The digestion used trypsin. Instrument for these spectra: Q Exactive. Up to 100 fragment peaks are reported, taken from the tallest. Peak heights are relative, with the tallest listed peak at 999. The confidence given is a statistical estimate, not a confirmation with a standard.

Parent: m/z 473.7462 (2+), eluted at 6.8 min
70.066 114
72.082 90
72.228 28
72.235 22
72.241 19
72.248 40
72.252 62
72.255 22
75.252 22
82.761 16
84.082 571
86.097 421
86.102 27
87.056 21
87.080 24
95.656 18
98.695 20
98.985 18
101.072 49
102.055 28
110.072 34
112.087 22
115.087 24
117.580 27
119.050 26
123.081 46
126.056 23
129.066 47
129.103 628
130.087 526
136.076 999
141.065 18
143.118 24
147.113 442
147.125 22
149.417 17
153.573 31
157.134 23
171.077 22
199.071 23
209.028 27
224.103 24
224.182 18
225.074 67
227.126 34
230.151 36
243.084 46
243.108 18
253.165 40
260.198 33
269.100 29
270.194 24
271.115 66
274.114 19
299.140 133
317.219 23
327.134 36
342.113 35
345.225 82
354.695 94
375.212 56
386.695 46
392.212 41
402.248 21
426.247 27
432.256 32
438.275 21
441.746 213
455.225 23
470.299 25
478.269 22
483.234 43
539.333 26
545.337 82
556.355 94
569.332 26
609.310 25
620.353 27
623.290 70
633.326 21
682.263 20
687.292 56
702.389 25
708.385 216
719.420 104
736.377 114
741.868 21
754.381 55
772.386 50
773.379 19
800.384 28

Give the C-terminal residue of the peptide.
Lysine, i.e. K.

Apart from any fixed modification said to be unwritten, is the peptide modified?
Yes. Present: oxidation on M4.

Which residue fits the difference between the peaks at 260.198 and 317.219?
The gap is 57.021, which matches glycine (G), residue mass 57.021.

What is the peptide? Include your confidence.
YYRM[Oxidation]GLK
Match confidence: firm

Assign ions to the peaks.
imm(K-NH3) (84.08), imm(L/I) (86.10), imm(R-NH3) (112.09), y1-H2O (129.10), y1-NH3 (130.09), imm(Y) (136.08), y1 (147.11), y2 (260.20), a2 (299.14), y3 (317.22), b2 (327.13), y6++ (392.21), precursor-CH4SO++ (441.75), b3 (483.23), y5-CH4SO (556.36), y5 (620.35), b5-CH4SO (623.29), b5 (687.29), y6-CH4SO (719.42), b6-CH4SO (736.38), a6 (772.39), b6 (800.38)

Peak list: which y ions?
y1, y2, y3, y5 and y6.

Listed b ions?
b2, b3, b5 and b6.

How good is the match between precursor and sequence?
The calculated value is m/z 473.7444, and the resulting error is +3.8 ppm.